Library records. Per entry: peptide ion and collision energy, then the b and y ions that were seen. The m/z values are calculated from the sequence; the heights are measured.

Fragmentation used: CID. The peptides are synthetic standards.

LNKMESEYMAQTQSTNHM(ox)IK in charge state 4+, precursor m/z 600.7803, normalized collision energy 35
	182.102 (int. 0.01) (y4 3+)
	204.120 (int. 0.01) (y3 2+)
	220.116 (int. 0.01) (y5 3+)
	228.134 (int. 0.03) (b2)
	244.138 (int. 0.02) (b4 2+)
	260.197 (int. 0.01) (y2)
	308.660 (int. 0.02) (b5 2+)
	325.496 (int. 0.01) (y8 3+)
	329.671 (int. 0.02) (y5 2+)
	352.176 (int. 0.02) (b6 2+)
	356.229 (int. 0.02) (b3)
	359.178 (int. 0.02) (y9 3+)
	380.195 (int. 0.04) (y6 2+)
	401.864 (int. 0.01) (y10 3+)
	416.697 (int. 0.08) (b7 2+)
	423.711 (int. 0.03) (y7 2+)
	425.543 (int. 0.05) (y11 3+)
	469.224 (int. 0.14) (y12 3+)
	487.270 (int. 0.05) (b4)
	487.740 (int. 0.10) (y8 2+)
	498.229 (int. 0.14) (b8 2+)
	523.578 (int. 0.20) (y13 3+)
	538.264 (int. 0.23) (y9 2+)
	544.291 (int. 0.06) (y4)
	563.749 (int. 0.23) (b9 2+)
	566.592 (int. 0.04) (y14 3+)
	595.603 (int. 0.03) (y15 3+)
	616.312 (int. 0.06) (b5)
	637.812 (int. 1.00) (y11 2+)
	658.334 (int. 0.03) (y5)
	663.297 (int. 0.04) (b11 2+)
	665.296 (int. 0.04) (b17 3+)
	682.297 (int. 0.02) (y17 3+)
	703.332 (int. 0.77) (y12 2+)
	703.344 (int. 0.77) (b6)
	713.821 (int. 0.03) (b12 2+)
	714.308 (int. 0.04) (b18 3+)
	724.996 (int. 0.21) (y18 3+)
	752.003 (int. 0.06) (b19 3+)
	759.382 (int. 0.02) (y6)
	777.850 (int. 0.04) (b13 2+)
	784.863 (int. 0.53) (y13 2+)
	821.366 (int. 0.01) (b14 2+)
	832.387 (int. 0.13) (b7)
	846.414 (int. 0.02) (y7)
	849.385 (int. 0.06) (y14 2+)
	892.901 (int. 0.01) (y15 2+)
	928.911 (int. 0.01) (b16 2+)
	957.422 (int. 0.03) (y16 2+)
	974.472 (int. 0.02) (y8)
	995.450 (int. 0.09) (b8)
	997.441 (int. 0.01) (b17 2+)
	1022.942 (int. 0.01) (y17 2+)
	1075.520 (int. 0.01) (y9)
	1086.990 (int. 0.01) (y18 2+)
	1126.491 (int. 0.02) (b9)
	1127.500 (int. 0.01) (b19 2+)
	1197.528 (int. 0.01) (b10)

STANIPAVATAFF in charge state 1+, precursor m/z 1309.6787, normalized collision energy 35
	384.192 (int. 0.01) (y3)
	485.239 (int. 0.01) (y4)
	487.251 (int. 0.03) (b5)
	556.277 (int. 0.01) (y5)
	584.304 (int. 0.01) (b6)
	655.341 (int. 0.04) (b7)
	655.345 (int. 0.04) (y6)
	726.382 (int. 0.02) (y7)
	754.409 (int. 0.20) (b8)
	823.435 (int. 0.70) (y8)
	825.446 (int. 0.19) (b9)
	926.494 (int. 0.15) (b10)
	936.519 (int. 0.06) (y9)
	997.531 (int. 0.72) (b11)
	1050.562 (int. 0.04) (y10)
	1121.599 (int. 0.03) (y11)
	1144.600 (int. 1.00) (b12)
	1222.647 (int. 0.01) (y12)

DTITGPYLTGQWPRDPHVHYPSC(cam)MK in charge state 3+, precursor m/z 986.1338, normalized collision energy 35
	278.153 (int. 0.01) (y2)
	330.166 (int. 0.01) (b3)
	393.170 (int. 0.01) (y6 2+)
	431.214 (int. 0.03) (b4)
	438.184 (int. 0.01) (y3)
	461.699 (int. 0.01) (y7 2+)
	488.235 (int. 0.01) (b5)
	511.233 (int. 0.01) (y8 2+)
	525.216 (int. 0.01) (y4)
	579.763 (int. 0.02) (y9 2+)
	585.288 (int. 0.01) (b6)
	622.269 (int. 0.16) (y5)
	628.289 (int. 1.00) (y10 2+)
	685.803 (int. 0.01) (y11 2+)
	748.351 (int. 0.01) (b7)
	763.853 (int. 0.01) (y12 2+)
	785.332 (int. 0.10) (y6)
	793.902 (int. 0.01) (b14 2+)
	812.380 (int. 0.12) (y13 2+)
	851.415 (int. 0.01) (b15 2+)
	861.435 (int. 0.01) (b8)
	905.419 (int. 0.09) (y14 2+)
	922.391 (int. 0.16) (y7)
	962.483 (int. 0.03) (b9)
	968.471 (int. 0.06) (b17 2+)
	969.449 (int. 0.04) (y15 2+)
	997.959 (int. 0.10) (y16 2+)
	1018.005 (int. 0.05) (b18 2+)
	1019.504 (int. 0.03) (b10)
	1021.459 (int. 0.07) (y8)
	1048.483 (int. 0.26) (y17 2+)
	1086.535 (int. 0.05) (b19 2+)
	1147.563 (int. 0.01) (b11)
	1158.518 (int. 0.01) (y9)
	1186.557 (int. 0.04) (y19 2+)
	1216.593 (int. 0.02) (b21 2+)
	1255.571 (int. 0.18) (y10)
	1333.642 (int. 0.01) (b12)
	1430.695 (int. 0.01) (b13)
	1526.699 (int. 0.01) (y12)
	1586.796 (int. 0.01) (b14)
	1623.752 (int. 0.01) (y13)
	1701.823 (int. 0.19) (b15)
	1809.831 (int. 0.01) (y14)
	1935.935 (int. 0.01) (b17)
	1937.890 (int. 0.01) (y15)
	1994.911 (int. 0.01) (y16)

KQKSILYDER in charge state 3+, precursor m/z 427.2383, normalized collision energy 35
	129.084 (int. 0.05) (b2 2+)
	152.584 (int. 0.01) (y2 2+)
	175.119 (int. 0.07) (y1)
	193.132 (int. 0.01) (b3 2+)
	210.098 (int. 0.01) (y3 2+)
	236.648 (int. 0.01) (b4 2+)
	257.161 (int. 0.02) (b2)
	291.630 (int. 0.12) (y4 2+)
	293.190 (int. 0.04) (b5 2+)
	304.162 (int. 1.00) (y2)
	348.172 (int. 0.13) (y5 2+)
	349.732 (int. 0.15) (b6 2+)
	385.256 (int. 0.05) (b3)
	404.714 (int. 0.01) (y6 2+)
	419.188 (int. 0.30) (y3)
	431.263 (int. 0.01) (b7 2+)
	448.230 (int. 0.01) (y7 2+)
	472.288 (int. 0.01) (b4)
	488.777 (int. 0.57) (b8 2+)
	512.277 (int. 0.04) (y8 2+)
	553.298 (int. 0.04) (b9 2+)
	576.306 (int. 0.18) (y9 2+)
	582.252 (int. 0.74) (y4)
	585.372 (int. 0.08) (b5)
	695.336 (int. 0.17) (y5)
	698.456 (int. 0.04) (b6)
	808.420 (int. 0.01) (y6)
	861.519 (int. 0.01) (b7)
	895.452 (int. 0.01) (y7)
	976.546 (int. 0.01) (b8)

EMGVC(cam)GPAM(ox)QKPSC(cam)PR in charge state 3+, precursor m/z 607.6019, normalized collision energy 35
	175.119 (int. 0.01) (y1)
	260.121 (int. 0.01) (y4 2+)
	261.090 (int. 0.01) (b2)
	272.172 (int. 0.01) (y2)
	308.647 (int. 0.01) (y5 2+)
	318.112 (int. 0.01) (b3)
	417.180 (int. 0.04) (b4)
	436.724 (int. 0.02) (y7 2+)
	510.242 (int. 0.04) (y8 2+)
	519.234 (int. 0.01) (y4)
	545.760 (int. 0.01) (y9 2+)
	577.211 (int. 0.02) (b5)
	594.287 (int. 0.14) (y10 2+)
	616.287 (int. 0.07) (y5)
	622.797 (int. 0.77) (y11 2+)
	634.232 (int. 0.01) (b6)
	651.786 (int. 0.01) (b12 2+)
	695.302 (int. 0.02) (b13 2+)
	702.813 (int. 1.00) (y12 2+)
	731.285 (int. 0.01) (b7)
	744.382 (int. 0.01) (y6)
	752.347 (int. 0.02) (y13 2+)
	780.858 (int. 0.19) (y14 2+)
	802.322 (int. 0.01) (b8)
	846.378 (int. 0.01) (y15 2+)
	872.441 (int. 0.01) (y7)
	949.358 (int. 0.01) (b9)
	1077.416 (int. 0.01) (b10)
	1187.566 (int. 0.01) (y10)
	1205.511 (int. 0.01) (b11)

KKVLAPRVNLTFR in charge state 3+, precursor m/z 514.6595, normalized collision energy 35
	175.119 (int. 0.02) (y1)
	212.121 (int. 0.01) (y3 2+)
	235.178 (int. 0.01) (b4 2+)
	257.197 (int. 0.02) (b2)
	322.187 (int. 0.01) (y2)
	356.266 (int. 0.02) (b3)
	375.219 (int. 0.01) (y6 2+)
	397.274 (int. 0.01) (b7 2+)
	423.235 (int. 0.01) (y3)
	446.808 (int. 0.01) (b8 2+)
	453.269 (int. 0.01) (y7 2+)
	469.350 (int. 0.01) (b4)
	501.796 (int. 0.05) (y8 2+)
	503.830 (int. 0.03) (b9 2+)
	536.319 (int. 0.01) (y4)
	537.314 (int. 0.05) (y9 2+)
	540.387 (int. 0.01) (b5)
	560.372 (int. 0.01) (b10 2+)
	593.856 (int. 0.33) (y10 2+)
	637.440 (int. 0.01) (b6)
	643.391 (int. 0.47) (y11 2+)
	650.362 (int. 0.03) (y5)
	684.430 (int. 0.02) (b12 2+)
	707.438 (int. 1.00) (y12 2+)
	749.430 (int. 0.01) (y6)
	793.541 (int. 0.01) (b7)
	892.609 (int. 0.01) (b8)
	905.532 (int. 0.01) (y7)
	1006.652 (int. 0.01) (b9)

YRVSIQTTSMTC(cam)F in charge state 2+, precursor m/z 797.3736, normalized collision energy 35
	320.172 (int. 0.08) (b2)
	326.117 (int. 0.41) (y2)
	374.211 (int. 0.02) (b6 2+)
	419.240 (int. 0.09) (b3)
	427.165 (int. 0.36) (y3)
	475.259 (int. 0.02) (b8 2+)
	506.272 (int. 0.11) (b4)
	558.205 (int. 0.18) (y4)
	584.295 (int. 0.07) (b10 2+)
	619.356 (int. 0.64) (b5)
	634.819 (int. 0.10) (b11 2+)
	645.237 (int. 0.34) (y5)
	714.834 (int. 0.42) (b12 2+)
	746.285 (int. 0.36) (y6)
	747.415 (int. 0.73) (b6)
	847.332 (int. 0.38) (y7)
	848.462 (int. 0.47) (b7)
	949.510 (int. 0.61) (b8)
	975.391 (int. 0.40) (y8)
	1036.542 (int. 0.36) (b9)
	1088.475 (int. 0.07) (y9)
	1167.583 (int. 1.00) (b10)
	1175.507 (int. 0.07) (y10)
	1268.630 (int. 0.77) (b11)
	1274.576 (int. 0.16) (y11)
	1428.661 (int. 0.03) (b12)
	1430.677 (int. 0.01) (y12)

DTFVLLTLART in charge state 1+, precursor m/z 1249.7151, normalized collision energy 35
	347.204 (int. 0.01) (y3)
	364.150 (int. 0.01) (b3)
	460.288 (int. 0.01) (y4)
	463.219 (int. 0.03) (b4)
	561.336 (int. 0.01) (y5)
	576.303 (int. 0.03) (b5)
	674.420 (int. 0.01) (y6)
	689.387 (int. 0.03) (b6)
	787.504 (int. 0.01) (y7)
	790.435 (int. 0.03) (b7)
	886.572 (int. 0.02) (y8)
	903.519 (int. 0.01) (b8)
	974.556 (int. 0.02) (b9)
	1033.641 (int. 0.09) (y9)
	1130.657 (int. 0.26) (b10)
	1134.688 (int. 1.00) (y10)

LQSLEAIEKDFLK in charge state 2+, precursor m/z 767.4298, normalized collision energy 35
	242.150 (int. 0.15) (b2)
	260.197 (int. 0.09) (y2)
	329.182 (int. 0.09) (b3)
	390.219 (int. 0.01) (y6 2+)
	407.265 (int. 0.28) (y3)
	442.266 (int. 0.03) (b4)
	482.279 (int. 0.10) (y8 2+)
	506.787 (int. 0.01) (b9 2+)
	522.292 (int. 0.22) (y4)
	546.800 (int. 0.03) (y9 2+)
	564.301 (int. 0.03) (b10 2+)
	571.309 (int. 0.04) (b5)
	603.342 (int. 0.06) (y10 2+)
	637.835 (int. 0.14) (b11 2+)
	642.346 (int. 0.09) (b6)
	646.858 (int. 0.98) (y11 2+)
	650.387 (int. 0.40) (y5)
	694.377 (int. 0.03) (b12 2+)
	710.888 (int. 0.18) (y12 2+)
	755.430 (int. 0.07) (b7)
	779.430 (int. 0.41) (y6)
	884.472 (int. 0.10) (b8)
	892.514 (int. 0.48) (y7)
	963.551 (int. 0.86) (y8)
	1012.567 (int. 0.05) (b9)
	1092.594 (int. 0.69) (y9)
	1127.594 (int. 0.43) (b10)
	1205.678 (int. 0.27) (y10)
	1274.663 (int. 0.32) (b11)
	1292.710 (int. 1.00) (y11)
	1387.747 (int. 0.41) (b12)
	1420.768 (int. 0.01) (y12)

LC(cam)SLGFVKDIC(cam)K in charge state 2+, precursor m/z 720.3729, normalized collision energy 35
	274.122 (int. 0.19) (b2)
	307.143 (int. 0.21) (y2)
	361.154 (int. 0.15) (b3)
	381.713 (int. 0.03) (y6 2+)
	420.228 (int. 0.44) (y3)
	453.249 (int. 0.02) (b8 2+)
	455.247 (int. 0.03) (y7 2+)
	474.238 (int. 0.14) (b4)
	531.260 (int. 0.14) (b5)
	535.254 (int. 0.27) (y4)
	540.299 (int. 0.21) (y9 2+)
	567.305 (int. 0.07) (b10 2+)
	583.816 (int. 0.54) (y10 2+)
	647.320 (int. 0.44) (b11 2+)
	663.349 (int. 1.00) (y5)
	678.328 (int. 0.97) (b6)
	762.418 (int. 0.40) (y6)
	777.396 (int. 0.14) (b7)
	905.491 (int. 0.08) (b8)
	909.486 (int. 0.33) (y7)
	966.508 (int. 0.70) (y8)
	1020.518 (int. 0.70) (b9)
	1079.592 (int. 0.21) (y9)
	1133.602 (int. 0.51) (b10)
	1166.624 (int. 0.68) (y10)
	1293.633 (int. 0.27) (b11)
	1326.654 (int. 0.03) (y11)

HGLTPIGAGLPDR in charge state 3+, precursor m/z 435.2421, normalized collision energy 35
	175.119 (int. 0.01) (y1)
	194.103 (int. 0.05) (y3 2+)
	205.113 (int. 0.01) (b4 2+)
	250.645 (int. 0.03) (y4 2+)
	253.640 (int. 0.10) (b5 2+)
	279.156 (int. 0.02) (y5 2+)
	290.146 (int. 0.01) (y2)
	308.172 (int. 0.01) (b3)
	310.182 (int. 0.06) (b6 2+)
	314.674 (int. 0.07) (y6 2+)
	338.692 (int. 0.17) (b7 2+)
	343.185 (int. 0.27) (y7 2+)
	374.211 (int. 0.50) (b8 2+)
	387.199 (int. 1.00) (y3)
	399.727 (int. 0.02) (y8 2+)
	402.722 (int. 0.34) (b9 2+)
	409.219 (int. 0.03) (b4)
	448.253 (int. 0.01) (y9 2+)
	459.264 (int. 0.85) (b10 2+)
	498.777 (int. 0.01) (y10 2+)
	500.283 (int. 0.15) (y4)
	506.272 (int. 0.03) (b5)
	507.790 (int. 0.02) (b11 2+)
	555.319 (int. 0.01) (y11 2+)
	557.304 (int. 0.49) (y5)
	583.830 (int. 0.01) (y12 2+)
	619.356 (int. 0.23) (b6)
	628.341 (int. 0.03) (y6)
	676.378 (int. 0.17) (b7)
	685.363 (int. 0.15) (y7)
	747.415 (int. 0.02) (b8)
	798.447 (int. 0.01) (y8)
	804.436 (int. 0.29) (b9)
	917.520 (int. 0.02) (b10)

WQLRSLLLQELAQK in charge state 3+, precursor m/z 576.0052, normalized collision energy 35
	230.150 (int. 0.01) (y4 2+)
	275.171 (int. 0.07) (y2)
	315.145 (int. 0.13) (b2)
	336.185 (int. 0.01) (b5 2+)
	346.208 (int. 0.26) (y3)
	358.701 (int. 0.14) (y6 2+)
	392.727 (int. 0.08) (b6 2+)
	415.243 (int. 0.38) (y7 2+)
	428.229 (int. 0.04) (b3)
	449.269 (int. 0.37) (b7 2+)
	459.293 (int. 0.27) (y4)
	471.785 (int. 0.11) (y8 2+)
	505.811 (int. 0.41) (b8 2+)
	528.327 (int. 0.03) (y9 2+)
	569.840 (int. 0.14) (b9 2+)
	571.843 (int. 0.01) (y10 2+)
	584.330 (int. 0.08) (b4)
	588.335 (int. 0.51) (y5)
	634.362 (int. 0.37) (b10 2+)
	649.893 (int. 0.11) (y11 2+)
	671.362 (int. 0.02) (b5)
	690.904 (int. 0.36) (b11 2+)
	706.435 (int. 1.00) (y12 2+)
	716.394 (int. 0.99) (y6)
	726.422 (int. 0.25) (b12 2+)
	770.464 (int. 0.23) (y13 2+)
	784.446 (int. 0.19) (b6)
	790.451 (int. 0.44) (b13 2+)
	829.478 (int. 0.38) (y7)
	897.531 (int. 0.44) (b7)
	942.562 (int. 0.09) (y8)
	1010.615 (int. 0.14) (b8)
	1055.646 (int. 0.01) (y9)
	1138.673 (int. 0.01) (b9)
	1142.678 (int. 0.01) (y10)
	1267.716 (int. 0.01) (b10)
	1298.779 (int. 0.01) (y11)
	1451.837 (int. 0.01) (b12)

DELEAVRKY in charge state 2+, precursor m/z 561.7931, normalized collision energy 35
	182.081 (int. 0.28) (y1)
	245.077 (int. 0.18) (b2)
	283.176 (int. 0.06) (y4 2+)
	310.176 (int. 0.13) (y2)
	358.161 (int. 0.13) (b3)
	383.216 (int. 0.06) (y6 2+)
	407.209 (int. 0.84) (b7 2+)
	439.758 (int. 0.35) (y7 2+)
	466.277 (int. 0.13) (y3)
	471.256 (int. 1.00) (b8 2+)
	487.203 (int. 0.08) (b4)
	504.280 (int. 0.30) (y8 2+)
	565.346 (int. 0.01) (y4)
	636.383 (int. 0.27) (y5)
	657.309 (int. 0.12) (b6)
	765.425 (int. 0.38) (y6)
	813.410 (int. 0.24) (b7)
	878.509 (int. 0.10) (y7)
	941.505 (int. 0.15) (b8)